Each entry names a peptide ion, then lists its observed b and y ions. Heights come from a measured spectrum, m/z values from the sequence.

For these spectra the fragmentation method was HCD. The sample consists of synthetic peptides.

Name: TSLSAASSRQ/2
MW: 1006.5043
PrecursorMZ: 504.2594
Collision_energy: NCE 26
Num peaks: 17
147.0764 30 y1
189.0870 200 b2
302.1711 40 b3
303.1775 20 y2
353.6776 10 y7++
389.2031 60 b4
390.2096 50 y3
410.2196 40 y8++
460.2402 20 b5
477.2416 260 y4
531.2773 10 b6
548.2787 460 y5
619.3158 480 y6
706.3478 999 y7
819.4319 310 y8
861.4424 30 b9
906.4639 50 y9

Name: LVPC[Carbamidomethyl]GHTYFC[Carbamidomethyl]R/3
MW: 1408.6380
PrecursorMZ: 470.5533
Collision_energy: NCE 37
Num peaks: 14
175.1190 430 y1
213.1598 250 b2
335.1496 180 y2
442.1976 210 y6++
470.2432 30 b4
470.7083 90 y7++
482.2180 559 y3
550.7236 380 y8++
599.2501 190 y9++
645.2814 819 y4
746.3290 999 y5
883.3879 260 y6
940.4094 719 y7
1100.4401 400 y8

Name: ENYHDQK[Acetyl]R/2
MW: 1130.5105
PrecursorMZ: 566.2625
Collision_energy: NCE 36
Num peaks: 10
175.1190 250 y1
244.0928 290 b2
345.2245 50 y2
363.1881 759 y5++
444.7198 200 y6++
473.2831 569 y3
501.7412 70 y7++
588.3100 999 y4
725.3689 639 y5
888.4323 280 y6

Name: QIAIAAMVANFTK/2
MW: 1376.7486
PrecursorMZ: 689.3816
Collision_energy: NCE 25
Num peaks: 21
147.1128 30 y1
242.1499 300 b2
248.1605 50 y2
313.1870 270 b3
395.2289 50 y3
426.2711 140 b4
497.3082 60 b5
509.2718 100 y4
533.2917 40 y10++
568.3453 40 b6
580.3090 190 y5
679.3774 230 y6
699.3858 30 b7
798.4542 30 b8
810.4178 370 y7
869.4913 20 b9
881.4550 579 y8
952.4921 999 y9
1065.5762 320 y10
1136.6133 759 y11
1249.6973 20 y12

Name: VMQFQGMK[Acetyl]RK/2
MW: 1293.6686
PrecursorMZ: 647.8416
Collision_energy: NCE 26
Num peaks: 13
147.1128 629 y1
231.1162 290 b2
303.2139 100 y2
331.1943 110 y5++
359.1747 649 b3
468.7578 290 y7++
532.7871 999 y8++
598.3074 979 y9++
604.3599 120 y4
661.3814 589 y5
789.4399 699 y6
936.5084 969 y7
1064.5670 629 y8

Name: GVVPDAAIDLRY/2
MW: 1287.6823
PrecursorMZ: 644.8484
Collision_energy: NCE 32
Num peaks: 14
157.0972 100 b2
182.0812 30 y1
256.1656 80 b3
338.1823 30 y2
451.2664 430 y3
468.2453 40 b5
517.2693 999 y9++
566.2933 180 y4
566.8035 40 y10++
679.3774 210 y5
750.4145 180 y6
821.4516 340 y7
936.4785 250 y8
1033.5312 649 y9

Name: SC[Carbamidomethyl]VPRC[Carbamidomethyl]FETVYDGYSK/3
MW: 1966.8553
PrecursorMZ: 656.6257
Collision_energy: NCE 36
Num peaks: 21
147.1128 200 y1
199.1077 20 y3++
234.1448 579 y2
248.0699 999 b2
347.1384 80 b3
397.2082 120 y3
454.2296 609 y4
569.2566 350 y5
600.2922 50 b5
732.3199 589 y6
760.3229 60 b6
762.8430 20 y12++
811.3694 589 y13++
831.3883 150 y7
860.9036 190 y14++
907.3913 50 b7
932.4360 180 y8
1036.4338 170 b8
1061.4786 20 y9
1137.4816 80 b9
1208.5470 50 y10

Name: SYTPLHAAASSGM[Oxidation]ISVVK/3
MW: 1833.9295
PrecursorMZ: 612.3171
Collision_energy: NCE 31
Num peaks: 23
147.1128 407 y1
173.1284 111 y3++
246.1812 296 y2
251.1026 999 b2
345.2496 111 y3
350.1767 148 b6++
352.1503 296 b3
432.2816 333 y4
545.3657 185 y5
637.3321 518 y13++
692.4011 111 y6
693.8741 37 y14++
699.3461 111 b6
742.4005 518 y15++
749.4226 296 y7
792.9243 592 y16++
836.4546 222 y8
841.4203 74 b8
912.4574 74 b9
923.4866 259 y9
994.5237 222 y10
1065.5609 259 y11
1136.5980 259 y12

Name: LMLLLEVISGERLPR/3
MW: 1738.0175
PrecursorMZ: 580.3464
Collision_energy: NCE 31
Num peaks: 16
175.1190 30 y1
245.1318 310 b2
272.1717 20 y2
358.2159 150 b3
364.2141 20 y6++
464.2722 30 y8++
471.3000 20 b4
513.8063 130 y9++
541.3569 20 y4
578.3276 250 y10++
634.8697 609 y11++
691.4117 569 y12++
747.9537 999 y13++
813.4740 170 y14++
927.5370 20 y8
1155.6481 10 y10

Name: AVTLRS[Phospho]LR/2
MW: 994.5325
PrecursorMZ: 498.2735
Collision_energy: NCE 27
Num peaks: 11
171.1128 300 b2
175.1190 609 y1
272.1605 80 b3
288.2030 999 y2
362.6969 80 y5++
413.2208 500 y6++
455.2014 90 y3
462.7550 100 y7++
541.3456 110 b5
708.3440 420 b6
825.4342 470 y6

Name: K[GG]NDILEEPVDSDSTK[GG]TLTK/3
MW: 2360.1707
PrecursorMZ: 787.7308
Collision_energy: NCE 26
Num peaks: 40
147.1128 80 y1
248.1605 100 y2
357.1881 60 b2
361.2445 70 y3
414.2165 50 b6++
446.7585 60 y7++
462.2922 140 y4
472.2150 60 b3
478.7378 80 b7++
504.2720 30 y8++
527.2642 120 b8++
547.7880 120 y9++
576.7984 30 b9++
585.2991 250 b4
605.3015 200 y10++
634.3119 40 b10++
698.3832 270 b5
703.3621 999 y12++
735.3414 20 b12++
767.8834 130 y13++
778.8574 160 b13++
805.4778 130 y6
827.4258 340 b6
832.4047 80 y14++
888.9467 160 y15++
892.5098 210 y7
945.4888 40 y16++
950.4501 30 b15++
956.4683 969 b7
1003.0022 70 y17++
1007.5367 190 y8
1057.5160 30 b17++
1060.0237 40 y18++
1094.5688 300 y9
1108.0399 40 b18++
1152.5895 100 b9
1209.5957 619 y10
1267.6165 40 b10
1308.6642 100 y11
1405.7169 190 y12

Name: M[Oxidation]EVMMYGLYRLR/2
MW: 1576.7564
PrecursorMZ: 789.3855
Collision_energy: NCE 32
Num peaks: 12
175.1190 919 y1
277.0853 350 b2
288.2030 180 y2
376.1537 609 b3
507.1942 170 b4
601.8123 280 y9++
651.3465 999 y10++
715.8678 240 y11++
777.4730 410 y6
940.5363 450 y7
1071.5768 340 y8
1202.6173 350 y9

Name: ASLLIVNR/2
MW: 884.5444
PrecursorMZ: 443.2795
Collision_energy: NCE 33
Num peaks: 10
159.0764 80 b2
175.1190 140 y1
272.1605 80 b3
289.1619 80 y2
385.2445 50 b4
388.2303 460 y3
501.3144 999 y4
614.3984 819 y5
727.4825 200 y6
814.5145 50 y7